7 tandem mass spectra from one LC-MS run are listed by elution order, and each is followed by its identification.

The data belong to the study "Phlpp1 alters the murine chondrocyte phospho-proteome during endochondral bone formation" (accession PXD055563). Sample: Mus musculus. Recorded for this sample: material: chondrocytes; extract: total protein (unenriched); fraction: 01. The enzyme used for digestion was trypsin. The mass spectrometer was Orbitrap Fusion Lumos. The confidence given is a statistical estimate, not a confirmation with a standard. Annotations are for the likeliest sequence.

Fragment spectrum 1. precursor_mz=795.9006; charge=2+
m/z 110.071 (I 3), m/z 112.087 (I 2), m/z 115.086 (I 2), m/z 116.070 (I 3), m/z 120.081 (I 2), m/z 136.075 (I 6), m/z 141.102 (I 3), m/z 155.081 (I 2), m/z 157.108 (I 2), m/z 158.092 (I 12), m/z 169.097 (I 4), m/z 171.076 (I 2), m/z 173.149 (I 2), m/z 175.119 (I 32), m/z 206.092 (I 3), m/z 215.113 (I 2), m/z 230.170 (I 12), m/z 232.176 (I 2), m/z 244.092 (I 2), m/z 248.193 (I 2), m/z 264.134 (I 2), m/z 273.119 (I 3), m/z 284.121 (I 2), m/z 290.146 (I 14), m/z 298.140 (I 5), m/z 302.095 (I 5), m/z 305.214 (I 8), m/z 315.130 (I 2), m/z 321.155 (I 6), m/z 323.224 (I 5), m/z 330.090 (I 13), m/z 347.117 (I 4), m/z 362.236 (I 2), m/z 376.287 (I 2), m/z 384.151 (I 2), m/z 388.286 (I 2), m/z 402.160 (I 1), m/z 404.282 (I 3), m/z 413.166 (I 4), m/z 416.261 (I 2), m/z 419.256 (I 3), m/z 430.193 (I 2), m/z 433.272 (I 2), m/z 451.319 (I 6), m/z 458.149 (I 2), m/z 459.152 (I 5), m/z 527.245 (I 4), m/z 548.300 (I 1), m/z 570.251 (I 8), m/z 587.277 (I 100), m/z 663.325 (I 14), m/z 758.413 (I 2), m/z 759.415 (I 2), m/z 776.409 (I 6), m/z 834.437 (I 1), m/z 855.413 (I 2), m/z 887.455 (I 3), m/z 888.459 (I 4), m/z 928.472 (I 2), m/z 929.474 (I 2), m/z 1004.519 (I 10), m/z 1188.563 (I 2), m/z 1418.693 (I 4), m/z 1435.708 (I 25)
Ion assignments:
175.12 → y1
290.15 → y2
587.28 → y5
928.47 → y8
419.26 → b1
548.30 → b2
663.33 → b3
776.41 → b4
1004.52 → b6
157.11 → y1-18
158.09 → y1-17
273.12 → y2-17
402.16 → y3-17
570.25 → y5-17
141.10 → int PA-28
169.10 → int PA
298.14 → int PAE
413.17 → int DPAE
112.09 → Imm-R-17
305.21 → tag ion
First choice: (tmtpro)-NEDIIDPAEDR
Estimated probability: 0.99
Bond coverage: 7 of 10 | Species: Mus musculus

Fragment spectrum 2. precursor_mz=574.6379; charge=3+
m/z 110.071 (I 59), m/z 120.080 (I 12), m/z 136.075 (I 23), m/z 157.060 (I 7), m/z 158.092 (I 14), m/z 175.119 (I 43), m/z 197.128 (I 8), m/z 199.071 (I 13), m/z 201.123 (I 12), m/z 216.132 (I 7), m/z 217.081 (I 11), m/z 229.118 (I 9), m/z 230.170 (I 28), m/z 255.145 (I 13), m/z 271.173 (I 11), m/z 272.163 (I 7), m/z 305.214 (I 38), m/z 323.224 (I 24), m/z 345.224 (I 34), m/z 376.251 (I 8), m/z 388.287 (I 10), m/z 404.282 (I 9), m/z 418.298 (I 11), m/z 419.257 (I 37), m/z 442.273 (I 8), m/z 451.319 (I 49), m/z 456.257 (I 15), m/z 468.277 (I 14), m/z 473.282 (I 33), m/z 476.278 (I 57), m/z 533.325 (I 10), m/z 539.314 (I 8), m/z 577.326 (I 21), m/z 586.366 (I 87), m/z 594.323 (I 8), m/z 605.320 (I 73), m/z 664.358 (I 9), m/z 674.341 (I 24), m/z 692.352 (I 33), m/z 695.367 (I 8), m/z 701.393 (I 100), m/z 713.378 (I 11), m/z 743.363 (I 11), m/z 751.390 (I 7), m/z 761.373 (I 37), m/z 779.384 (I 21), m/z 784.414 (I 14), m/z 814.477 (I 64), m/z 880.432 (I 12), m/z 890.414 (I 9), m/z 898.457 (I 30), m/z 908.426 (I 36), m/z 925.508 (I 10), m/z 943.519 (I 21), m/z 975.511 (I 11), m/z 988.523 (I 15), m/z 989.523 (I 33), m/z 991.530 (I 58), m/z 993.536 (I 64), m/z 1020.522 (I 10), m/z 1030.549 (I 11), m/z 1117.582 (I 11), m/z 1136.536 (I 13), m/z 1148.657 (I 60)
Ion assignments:
175.12 → y1
345.22 → y3
473.28 → y4
586.37 → y5
701.39 → y6
814.48 → y7
943.52 → y8
1030.55 → y9
1117.58 → y10
419.26 → b1
476.28 → b2
605.32 → b3
692.35 → b4
779.38 → b5
908.43 → b6
1136.54 → b8
158.09 → y1-17
271.17 → y2-17
456.26 → y4-17
925.51 → y8-18
674.34 → b4-18
761.37 → b5-18
890.41 → b6-18
577.33 → a3
664.36 → a4
751.39 → a5
880.43 → a6
199.07 → int ES-18
201.12 → int LD-28
217.08 → int ES
229.12 → int LD
305.21 → tag ion
First choice: (tmtpro)-NGESSELDLQGIR
Estimated probability: 0.99
Bond coverage: 11 of 12 | Species: Mus musculus

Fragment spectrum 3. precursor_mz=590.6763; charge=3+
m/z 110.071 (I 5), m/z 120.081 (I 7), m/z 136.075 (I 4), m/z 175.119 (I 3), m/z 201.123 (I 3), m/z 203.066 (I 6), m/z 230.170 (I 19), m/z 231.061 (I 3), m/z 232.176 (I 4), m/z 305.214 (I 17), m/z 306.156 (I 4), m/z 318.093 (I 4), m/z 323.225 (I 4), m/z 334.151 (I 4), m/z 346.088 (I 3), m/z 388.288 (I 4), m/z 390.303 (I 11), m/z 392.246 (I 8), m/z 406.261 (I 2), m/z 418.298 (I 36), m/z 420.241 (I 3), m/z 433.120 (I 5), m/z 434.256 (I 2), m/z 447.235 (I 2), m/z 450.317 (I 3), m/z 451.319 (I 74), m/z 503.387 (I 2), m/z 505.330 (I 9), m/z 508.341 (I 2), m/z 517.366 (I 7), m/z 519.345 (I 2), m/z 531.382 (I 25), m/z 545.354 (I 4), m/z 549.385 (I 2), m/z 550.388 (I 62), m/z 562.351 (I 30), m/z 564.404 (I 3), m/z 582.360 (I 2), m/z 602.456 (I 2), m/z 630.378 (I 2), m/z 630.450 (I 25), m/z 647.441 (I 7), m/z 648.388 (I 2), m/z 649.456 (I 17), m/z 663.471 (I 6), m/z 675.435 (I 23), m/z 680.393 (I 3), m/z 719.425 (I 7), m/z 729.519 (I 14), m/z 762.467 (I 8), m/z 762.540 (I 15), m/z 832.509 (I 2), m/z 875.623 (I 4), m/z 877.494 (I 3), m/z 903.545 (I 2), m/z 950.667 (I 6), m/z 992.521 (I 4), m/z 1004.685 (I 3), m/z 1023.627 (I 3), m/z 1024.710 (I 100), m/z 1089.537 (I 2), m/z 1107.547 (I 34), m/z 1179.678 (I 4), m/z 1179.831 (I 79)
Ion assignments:
451.32 → y1
550.39 → y2
663.47 → y3
392.25 → b1
505.33 → b2
562.35 → b3
675.44 → b4
762.47 → b5
877.49 → b6
992.52 → b7
1107.55 → b8
1089.54 → b8-18
647.44 → a4
318.09 → int SDD
346.09 → int DDD
433.12 → int SDDD
305.21 → tag ion
First choice: (tmtpro)-SLGLSDDDIVK(tmtpro)
Estimated probability: 0.99
Bond coverage: 10 of 10 | Species: Mus musculus

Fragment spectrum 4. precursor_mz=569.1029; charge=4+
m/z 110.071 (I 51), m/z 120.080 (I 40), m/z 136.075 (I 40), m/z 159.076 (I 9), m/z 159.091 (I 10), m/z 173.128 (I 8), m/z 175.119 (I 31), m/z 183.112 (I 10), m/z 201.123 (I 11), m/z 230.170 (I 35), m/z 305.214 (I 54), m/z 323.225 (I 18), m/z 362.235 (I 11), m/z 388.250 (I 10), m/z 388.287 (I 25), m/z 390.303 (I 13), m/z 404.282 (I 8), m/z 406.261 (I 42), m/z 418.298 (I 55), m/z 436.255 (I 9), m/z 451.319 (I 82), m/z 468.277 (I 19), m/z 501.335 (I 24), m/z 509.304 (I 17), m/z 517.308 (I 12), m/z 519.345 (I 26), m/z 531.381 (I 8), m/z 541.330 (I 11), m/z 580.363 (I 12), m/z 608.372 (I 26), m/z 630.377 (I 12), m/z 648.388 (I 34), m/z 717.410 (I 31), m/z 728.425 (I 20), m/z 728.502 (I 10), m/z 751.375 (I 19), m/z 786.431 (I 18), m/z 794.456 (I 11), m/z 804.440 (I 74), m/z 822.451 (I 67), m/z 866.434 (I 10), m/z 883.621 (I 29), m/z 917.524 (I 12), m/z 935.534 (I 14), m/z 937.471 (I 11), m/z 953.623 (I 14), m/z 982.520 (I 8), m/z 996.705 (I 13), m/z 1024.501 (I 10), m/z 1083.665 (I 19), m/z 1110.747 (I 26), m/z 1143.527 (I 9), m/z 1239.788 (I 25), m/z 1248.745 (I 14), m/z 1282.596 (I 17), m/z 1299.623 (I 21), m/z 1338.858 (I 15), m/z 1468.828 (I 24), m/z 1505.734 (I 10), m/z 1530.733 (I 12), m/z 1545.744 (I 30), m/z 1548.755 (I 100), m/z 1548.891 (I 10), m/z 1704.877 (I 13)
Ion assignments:
451.32 → y1
883.62 → y2
996.71 → y3
1110.75 → y4
1239.79 → y5
1338.86 → y6
418.30 → b1
519.35 → b2
648.39 → b3
822.45 → b5
935.53 → b6
501.34 → b2-18
630.38 → b3-18
717.41 → b4-18
804.44 → b5-18
917.52 → b6-18
390.30 → a1
794.46 → a5
305.21 → tag ion
First choice: (tmtpro)-ITESSIVENLK(tmtpro)K(tmtpro)
Estimated probability: 0.99
Bond coverage: 10 of 11 | Species: Mus musculus

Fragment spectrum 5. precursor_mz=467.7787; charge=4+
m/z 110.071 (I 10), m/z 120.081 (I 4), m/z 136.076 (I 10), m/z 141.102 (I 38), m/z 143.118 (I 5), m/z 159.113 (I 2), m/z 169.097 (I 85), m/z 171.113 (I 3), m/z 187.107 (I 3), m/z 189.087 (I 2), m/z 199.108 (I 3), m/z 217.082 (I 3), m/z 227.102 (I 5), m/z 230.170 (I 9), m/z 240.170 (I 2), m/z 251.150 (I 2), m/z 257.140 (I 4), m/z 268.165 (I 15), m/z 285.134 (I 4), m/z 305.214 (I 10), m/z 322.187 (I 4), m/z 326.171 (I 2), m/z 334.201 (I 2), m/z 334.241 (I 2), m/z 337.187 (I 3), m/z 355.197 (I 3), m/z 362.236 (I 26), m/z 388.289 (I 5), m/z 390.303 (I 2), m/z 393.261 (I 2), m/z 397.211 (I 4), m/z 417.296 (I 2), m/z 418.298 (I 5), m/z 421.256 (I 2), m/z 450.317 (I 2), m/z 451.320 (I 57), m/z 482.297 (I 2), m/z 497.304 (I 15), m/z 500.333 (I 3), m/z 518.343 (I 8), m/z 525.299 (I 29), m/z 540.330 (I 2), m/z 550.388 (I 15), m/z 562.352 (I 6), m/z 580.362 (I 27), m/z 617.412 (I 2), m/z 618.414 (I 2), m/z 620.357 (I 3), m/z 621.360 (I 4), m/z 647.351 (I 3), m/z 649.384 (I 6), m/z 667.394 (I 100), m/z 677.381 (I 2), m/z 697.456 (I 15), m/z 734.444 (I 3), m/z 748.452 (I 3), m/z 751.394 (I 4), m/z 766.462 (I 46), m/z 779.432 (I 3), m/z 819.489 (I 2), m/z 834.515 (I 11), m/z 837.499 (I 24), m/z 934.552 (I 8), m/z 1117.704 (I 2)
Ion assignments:
451.32 → y1
550.39 → y2
697.46 → y3
834.52 → y4
1117.70 → y7
362.24 → b1
525.30 → b2
751.39 → b4
334.24 → a1
497.30 → a2
934.55 → precursor(2+)
322.19 → int ALH
326.17 → int PEV
397.21 → int PEVA
421.26 → int VALH
647.35 → int PEVALH
110.07 → Imm-H
120.08 → Imm-F
136.08 → Imm-Y
305.21 → tag ion
First choice: (tmtpro)-GYPEVALHFVK(tmtpro)
Estimated probability: 0.99
Bond coverage: 7 of 10 | Species: Mus musculus

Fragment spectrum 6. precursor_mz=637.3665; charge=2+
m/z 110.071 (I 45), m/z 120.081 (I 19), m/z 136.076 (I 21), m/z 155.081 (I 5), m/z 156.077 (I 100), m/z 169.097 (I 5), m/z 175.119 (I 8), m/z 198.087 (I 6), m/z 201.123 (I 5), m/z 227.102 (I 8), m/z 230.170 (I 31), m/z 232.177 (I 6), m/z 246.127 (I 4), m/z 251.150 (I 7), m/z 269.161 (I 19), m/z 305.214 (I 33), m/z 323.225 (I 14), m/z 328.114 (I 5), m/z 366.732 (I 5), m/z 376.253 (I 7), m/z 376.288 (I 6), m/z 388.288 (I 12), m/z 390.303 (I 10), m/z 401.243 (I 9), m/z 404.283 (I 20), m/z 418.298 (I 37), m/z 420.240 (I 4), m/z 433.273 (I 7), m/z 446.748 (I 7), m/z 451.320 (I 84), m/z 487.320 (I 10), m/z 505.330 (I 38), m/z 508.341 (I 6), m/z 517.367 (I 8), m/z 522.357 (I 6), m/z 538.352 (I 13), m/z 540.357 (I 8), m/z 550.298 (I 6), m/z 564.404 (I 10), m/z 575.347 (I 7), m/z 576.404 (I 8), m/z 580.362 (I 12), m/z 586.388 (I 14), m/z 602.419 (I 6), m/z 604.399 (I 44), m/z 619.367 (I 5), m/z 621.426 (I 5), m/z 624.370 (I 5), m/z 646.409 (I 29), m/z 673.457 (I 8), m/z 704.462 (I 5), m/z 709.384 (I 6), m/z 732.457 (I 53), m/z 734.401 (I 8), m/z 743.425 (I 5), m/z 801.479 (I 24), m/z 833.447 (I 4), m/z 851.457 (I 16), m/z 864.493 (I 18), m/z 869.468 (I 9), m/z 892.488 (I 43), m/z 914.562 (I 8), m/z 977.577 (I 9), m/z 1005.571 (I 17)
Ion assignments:
156.08 → y1
269.16 → y2
418.30 → b1
505.33 → b2
604.40 → b3
732.46 → b4
892.49 → b5
1005.57 → b6
251.15 → y2-18
487.32 → b2-18
586.39 → b3-18
390.30 → a1
576.40 → a3
704.46 → a4
864.49 → a5
977.58 → a6
110.07 → Imm-H
305.21 → tag ion
First choice: (tmtpro)-LSVQC(cam)LLH
Estimated probability: 0.99
Bond coverage: 7 of 7 | Species: Mus musculus

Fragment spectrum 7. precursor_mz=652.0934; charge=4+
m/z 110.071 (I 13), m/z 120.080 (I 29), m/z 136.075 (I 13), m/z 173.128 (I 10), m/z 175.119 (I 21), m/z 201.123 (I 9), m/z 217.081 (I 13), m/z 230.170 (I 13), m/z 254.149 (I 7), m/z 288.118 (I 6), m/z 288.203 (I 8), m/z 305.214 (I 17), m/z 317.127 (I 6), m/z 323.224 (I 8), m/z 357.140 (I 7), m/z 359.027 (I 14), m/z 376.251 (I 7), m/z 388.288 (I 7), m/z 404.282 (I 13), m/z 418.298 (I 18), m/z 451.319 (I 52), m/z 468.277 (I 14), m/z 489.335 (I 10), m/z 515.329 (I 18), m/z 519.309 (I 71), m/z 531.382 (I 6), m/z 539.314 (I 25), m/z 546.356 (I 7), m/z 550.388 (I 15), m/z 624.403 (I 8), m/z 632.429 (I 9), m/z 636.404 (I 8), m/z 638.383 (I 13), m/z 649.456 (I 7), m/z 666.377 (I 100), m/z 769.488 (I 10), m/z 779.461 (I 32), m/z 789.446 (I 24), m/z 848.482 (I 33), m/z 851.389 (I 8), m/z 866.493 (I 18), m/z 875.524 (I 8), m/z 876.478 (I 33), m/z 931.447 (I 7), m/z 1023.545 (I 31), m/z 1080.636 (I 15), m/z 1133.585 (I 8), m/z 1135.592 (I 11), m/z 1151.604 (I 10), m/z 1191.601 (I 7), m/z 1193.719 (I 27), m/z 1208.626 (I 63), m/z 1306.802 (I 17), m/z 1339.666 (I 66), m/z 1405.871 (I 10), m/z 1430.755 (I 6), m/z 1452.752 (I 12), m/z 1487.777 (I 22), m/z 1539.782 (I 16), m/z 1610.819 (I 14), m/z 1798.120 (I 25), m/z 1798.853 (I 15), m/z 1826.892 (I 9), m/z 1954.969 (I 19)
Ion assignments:
175.12 → y1
288.20 → y2
515.33 → y4
789.45 → y6
876.48 → y7
1023.55 → y8
1151.60 → y9
1208.63 → y10
1339.67 → y11
1452.75 → y12
1539.78 → y13
1610.82 → y14
1826.89 → y16
404.28 → b1
519.31 → b2
666.38 → b3
779.46 → b4
866.49 → b5
1133.59 → y9-18
1191.60 → y10-17
848.48 → b5-18
1135.59 → b8-18
638.38 → a3
173.13 → int LS-28
201.12 → int LS
217.08 → int SE
288.12 → int SEA
317.13 → int MGQ
110.07 → Imm-H
120.08 → Imm-F
305.21 → tag ion
First choice: (tmtpro)-VDFLSEASIMGQFSHHNIIR
Estimated probability: 0.99
Bond coverage: 17 of 19 | Species: Mus musculus